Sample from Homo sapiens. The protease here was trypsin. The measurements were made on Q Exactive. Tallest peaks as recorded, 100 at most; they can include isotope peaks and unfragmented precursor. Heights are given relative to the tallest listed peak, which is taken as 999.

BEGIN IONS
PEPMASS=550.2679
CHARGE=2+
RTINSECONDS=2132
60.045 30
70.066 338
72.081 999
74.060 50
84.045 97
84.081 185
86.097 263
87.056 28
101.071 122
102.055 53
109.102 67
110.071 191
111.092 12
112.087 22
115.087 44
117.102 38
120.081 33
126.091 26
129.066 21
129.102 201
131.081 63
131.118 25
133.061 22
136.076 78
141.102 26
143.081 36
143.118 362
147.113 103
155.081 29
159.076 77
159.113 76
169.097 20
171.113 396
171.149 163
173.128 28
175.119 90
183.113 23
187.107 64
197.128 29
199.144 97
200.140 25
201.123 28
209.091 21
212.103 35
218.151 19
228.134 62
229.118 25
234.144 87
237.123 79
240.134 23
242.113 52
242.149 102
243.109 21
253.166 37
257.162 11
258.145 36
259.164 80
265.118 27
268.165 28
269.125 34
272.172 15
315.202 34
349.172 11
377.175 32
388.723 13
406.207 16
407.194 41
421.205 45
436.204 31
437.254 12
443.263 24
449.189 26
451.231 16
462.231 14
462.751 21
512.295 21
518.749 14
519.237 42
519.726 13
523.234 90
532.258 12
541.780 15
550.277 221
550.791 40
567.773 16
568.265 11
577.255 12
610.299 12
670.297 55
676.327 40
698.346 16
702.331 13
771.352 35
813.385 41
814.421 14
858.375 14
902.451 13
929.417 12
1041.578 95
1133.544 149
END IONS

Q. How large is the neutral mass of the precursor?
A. With 1.00728 as the proton mass, (m/z − 1.00728) × 2 = 1098.521 Da.

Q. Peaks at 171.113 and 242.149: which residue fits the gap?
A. The two peaks differ by 71.036; this matches alanine (A), residue mass 71.037.

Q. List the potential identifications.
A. VAASTFSSDSK
How sure: secure, 99%

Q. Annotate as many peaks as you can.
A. {"147.11": "y1", "234.14": "y2", "349.17": "y3", "436.20": "y4", "523.23": "y5", "670.30": "y6", "771.35": "y7", "858.38": "y8", "929.42": "y9", "171.11": "b2", "242.15": "b3", "129.10": "y1-18", "377.18": "y7-18^2", "143.12": "a2", "407.19": "int. ASTF", "60.05": "imm S", "72.08": "imm V", "74.06": "imm T", "84.08": "imm K-17", "120.08": "imm F"}

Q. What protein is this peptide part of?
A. U3 small nucleolar RNA-associated protein 18 homolog (UTP18, Q9Y5J1), residues 385 to 395.

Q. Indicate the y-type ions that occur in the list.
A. y1, y2, y3, y4, y5, y6, y7, y8 and y9.

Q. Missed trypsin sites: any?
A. No, none.